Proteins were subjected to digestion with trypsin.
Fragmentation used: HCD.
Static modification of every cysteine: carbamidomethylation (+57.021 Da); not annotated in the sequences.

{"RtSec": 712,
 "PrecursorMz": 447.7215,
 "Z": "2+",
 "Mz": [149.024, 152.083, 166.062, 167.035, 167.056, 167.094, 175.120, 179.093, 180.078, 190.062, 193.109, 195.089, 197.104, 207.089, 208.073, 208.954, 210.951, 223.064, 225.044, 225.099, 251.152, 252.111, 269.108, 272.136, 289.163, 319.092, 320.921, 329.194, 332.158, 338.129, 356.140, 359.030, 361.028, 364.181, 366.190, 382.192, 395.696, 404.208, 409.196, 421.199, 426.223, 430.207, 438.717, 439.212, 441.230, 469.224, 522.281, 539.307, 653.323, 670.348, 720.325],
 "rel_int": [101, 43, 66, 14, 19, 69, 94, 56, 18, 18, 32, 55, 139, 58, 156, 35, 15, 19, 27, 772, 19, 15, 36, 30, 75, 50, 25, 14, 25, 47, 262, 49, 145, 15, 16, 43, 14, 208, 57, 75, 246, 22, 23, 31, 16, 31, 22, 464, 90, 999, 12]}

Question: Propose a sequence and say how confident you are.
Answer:
  SHMIHNR | very high, 99%

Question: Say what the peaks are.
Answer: 175.120 [y1], 289.163 [y2], 426.223 [y3], 539.307 [y4], 670.348 [y5], 404.208 [y6^2+], 225.099 [b2], 356.140 [b3], 469.224 [b4], 720.325 [b6], 272.136 [y2-NH3], 409.196 [y3-NH3], 522.281 [y4-NH3], 653.323 [y5-NH3], 395.696 [y6-NH3^2+], 207.089 [b2-H2O], 338.129 [b3-H2O], 197.104 [a2], 441.230 [a4], 438.717 [prec-H2O^2+], 439.212 [prec-NH3^2+], 251.152 [internal IH], 252.111 [internal HN], 269.108 [internal HM], 382.192 [internal HMI]

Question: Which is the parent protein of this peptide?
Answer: 3-hydroxy-3-methylglutaryl-coenzyme A reductase (HMGCR, P04035), residues 865 to 871.

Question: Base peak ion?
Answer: Identity of m/z 670.348: y5 - the last 5 residues (MIHNR), charge 1+.